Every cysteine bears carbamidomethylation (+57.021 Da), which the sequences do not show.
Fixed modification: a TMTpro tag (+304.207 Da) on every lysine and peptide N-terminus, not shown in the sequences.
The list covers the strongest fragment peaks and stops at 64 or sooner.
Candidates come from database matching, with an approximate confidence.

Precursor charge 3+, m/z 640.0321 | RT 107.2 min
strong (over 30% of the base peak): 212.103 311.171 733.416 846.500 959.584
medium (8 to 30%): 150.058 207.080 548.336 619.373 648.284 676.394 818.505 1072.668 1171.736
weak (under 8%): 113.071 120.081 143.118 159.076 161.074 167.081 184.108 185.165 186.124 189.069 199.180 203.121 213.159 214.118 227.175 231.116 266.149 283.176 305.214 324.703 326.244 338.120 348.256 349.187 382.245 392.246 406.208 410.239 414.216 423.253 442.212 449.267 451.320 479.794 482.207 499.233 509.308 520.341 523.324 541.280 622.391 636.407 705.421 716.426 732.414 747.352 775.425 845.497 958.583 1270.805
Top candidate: SGVAGGILLVVPNVMGM (prob. 99%)
Modifications: only the fixed ones
Calculated monoisotopic mass: 1917.0752 Da
Precursor error: -0.4 ppm
Intensity explained: 88%
Bonds covered: 14 of 16
Peptide ends: one end was not made by the enzyme
Peaks accounted for: 150.058 -> y1; 207.080 -> y2; 338.120 -> y3; 648.284 -> y6; 747.352 -> y7; 392.246 -> b1; 449.267 -> b2; 548.336 -> b3; 619.373 -> b4; 676.394 -> b5; 733.416 -> b6; 846.500 -> b7; 959.584 -> b8; 1072.668 -> b9; 1171.736 -> b10; 1270.805 -> b11; 189.069 -> y2-H2O; 520.341 -> a3; 705.421 -> a6; 818.505 -> a7; 184.108 -> int(PN-CO); 185.165 -> int(LV-CO); 186.124 -> int(NV-CO); 199.180 -> int(IL-CO); 203.121 -> int(VM-CO); 212.103 -> int(PN); 213.159 -> int(LV); 214.118 -> int(NV); 227.175 -> int(IL); 231.116 -> int(VM); 311.171 -> int(VPN); 326.244 -> int(LLV); 410.239 -> int(VVPN); 442.212 -> int(PNVM); 499.233 -> int(PNVMG); 305.214 -> whole tag

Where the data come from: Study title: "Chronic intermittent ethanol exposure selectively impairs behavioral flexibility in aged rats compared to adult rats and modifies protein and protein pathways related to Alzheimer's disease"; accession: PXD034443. This sample is of Rattus norvegicus origin. Recorded for this sample: material: hippocampus; time: aged (70 weeks old at start); tmt mix: ethanol gavage and water gavage rats; fraction: 21. Protease: trypsin. For these measurements the instrument was Q Exactive HF.